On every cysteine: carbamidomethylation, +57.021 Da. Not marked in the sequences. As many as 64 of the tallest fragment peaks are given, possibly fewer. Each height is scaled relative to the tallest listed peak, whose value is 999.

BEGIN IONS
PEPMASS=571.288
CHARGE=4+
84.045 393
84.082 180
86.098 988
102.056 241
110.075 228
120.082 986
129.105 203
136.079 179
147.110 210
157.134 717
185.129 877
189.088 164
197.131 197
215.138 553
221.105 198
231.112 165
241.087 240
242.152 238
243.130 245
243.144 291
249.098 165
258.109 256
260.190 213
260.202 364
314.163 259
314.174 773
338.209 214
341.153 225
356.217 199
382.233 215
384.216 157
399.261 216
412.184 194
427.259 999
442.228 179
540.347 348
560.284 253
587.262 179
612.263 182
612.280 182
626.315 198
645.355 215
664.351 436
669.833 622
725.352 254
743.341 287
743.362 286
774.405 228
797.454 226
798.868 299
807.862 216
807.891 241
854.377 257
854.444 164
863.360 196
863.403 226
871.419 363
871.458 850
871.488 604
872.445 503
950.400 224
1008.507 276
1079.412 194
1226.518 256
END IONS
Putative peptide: AIELLQEFSDQHPENAAEIK (0.99)
Calculated monoisotopic mass: 2281.1226 Da | Bonds covered: 13 of 19 | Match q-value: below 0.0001 | Protein match: Signal recognition particle subunit SRP72 (SRP72, O76094) | Protein positions: 357-376 | Organism: Homo sapiens
Matched peaks:
ion	m/z
imm. E-H2O	84.045
imm. K-NH3	84.082
imm. L/I	86.098
imm. E	102.056
imm. H	110.075
imm. F	120.082
y1-H2O	129.105
a2	157.134
b2	185.129
int LQ	242.152
int QE	258.109
y2	260.202
b3	314.174
a4	399.261
int PENA	412.184
b4	427.259
b5	540.347
y10-NH3^2	560.284
int PENAAE	612.263
y11^2	626.315
y6	645.355
y12^2	669.833
y13^2	743.362
y7	774.405
b7	797.454
y14-H2O^2	798.868
y14^2	807.862
y8-NH3	854.444
y15-NH3^2	863.403
y8	871.458
y9	1008.507

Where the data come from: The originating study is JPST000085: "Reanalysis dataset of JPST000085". The sample originates from Homo sapiens. The sample: strain: 585A1 induced pluripotent stem cell line; material: cells. The peptides come from proteins digested with trypsin. Spectra from TripleTOF 5600.